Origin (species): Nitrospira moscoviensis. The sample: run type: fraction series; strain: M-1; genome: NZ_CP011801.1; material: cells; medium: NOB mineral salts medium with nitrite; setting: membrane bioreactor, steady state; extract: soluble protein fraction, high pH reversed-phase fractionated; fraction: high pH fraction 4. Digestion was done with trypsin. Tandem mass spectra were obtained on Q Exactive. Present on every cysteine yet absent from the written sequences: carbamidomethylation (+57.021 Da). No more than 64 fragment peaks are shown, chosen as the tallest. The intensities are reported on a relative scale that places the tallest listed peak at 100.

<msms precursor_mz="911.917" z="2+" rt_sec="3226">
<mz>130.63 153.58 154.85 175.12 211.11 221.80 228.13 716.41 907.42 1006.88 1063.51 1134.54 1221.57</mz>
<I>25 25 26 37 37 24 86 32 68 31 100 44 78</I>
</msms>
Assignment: VQENMSAGVVQGTEW[Dioxidation]R (very low, 35%)
Observed mass: 1821.819 Da
Peak identities:
y1 175.12
b2-17 211.11
b2 228.13
y7 907.42
y9 1063.51
y10 1134.54
y11 1221.57